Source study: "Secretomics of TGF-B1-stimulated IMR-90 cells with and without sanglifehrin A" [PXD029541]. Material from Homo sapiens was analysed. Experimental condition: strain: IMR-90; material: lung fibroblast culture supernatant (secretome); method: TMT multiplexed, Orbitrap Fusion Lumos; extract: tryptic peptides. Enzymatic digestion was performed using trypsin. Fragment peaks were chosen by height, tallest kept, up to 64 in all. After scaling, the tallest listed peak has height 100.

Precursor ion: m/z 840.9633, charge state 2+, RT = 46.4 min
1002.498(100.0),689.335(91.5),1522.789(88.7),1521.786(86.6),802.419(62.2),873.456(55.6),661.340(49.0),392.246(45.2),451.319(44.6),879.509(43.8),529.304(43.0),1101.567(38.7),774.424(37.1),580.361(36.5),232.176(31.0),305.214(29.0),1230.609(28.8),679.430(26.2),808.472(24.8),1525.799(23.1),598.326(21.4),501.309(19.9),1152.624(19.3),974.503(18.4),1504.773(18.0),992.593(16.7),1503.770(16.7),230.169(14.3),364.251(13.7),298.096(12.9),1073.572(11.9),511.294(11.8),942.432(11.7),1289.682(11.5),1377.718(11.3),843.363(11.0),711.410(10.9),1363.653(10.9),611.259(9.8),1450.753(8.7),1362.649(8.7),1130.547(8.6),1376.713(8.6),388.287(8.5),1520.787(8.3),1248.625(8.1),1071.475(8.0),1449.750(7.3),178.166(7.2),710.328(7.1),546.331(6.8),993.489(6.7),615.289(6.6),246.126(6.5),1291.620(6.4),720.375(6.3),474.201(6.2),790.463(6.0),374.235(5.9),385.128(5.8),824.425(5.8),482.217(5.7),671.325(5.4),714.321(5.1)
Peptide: [+304.2071]-SHC[+57.0215]IAEVEK[+304.2071]
Assignment confidence: 99%
Other contenders: none
PTMs: a TMTpro tag on the N-terminus, carbamidomethylation on C3 and a TMTpro tag on K9
Elemental formula: C60[13C]14H123N15[15N]4O22S
Theoretical neutral mass: 1679.9162 Da
Mass error: -2.5 ppm
Share of listed intensity explained: 64%
Backbone bonds with an ion: 8 of 8
Precursor neutral mass: 1679.912 Da
Order not fixed by the main ion series: none
Marked peaks: b6 1002.498, b3 689.335, b4 802.419, b5 873.456, a3 661.340, b1 392.246, y1 451.319, y5 879.509, b2 529.304, b7 1101.567, a4 774.424, y2 580.361, cleaved tag 305.214, b8 1230.609, y3 679.430, y4 808.472, a2 501.309, y7 1152.624, a6 974.503, y6 992.593, a1 364.251, int(HC[+57.0215]) 298.096, a7 1073.572, b2-H2O 511.294, y8 1289.682, int(C[+57.0215]IAE) 474.201, y4-H2O 790.463, int(HC[+57.0215]IA) 482.217, b3-H2O 671.325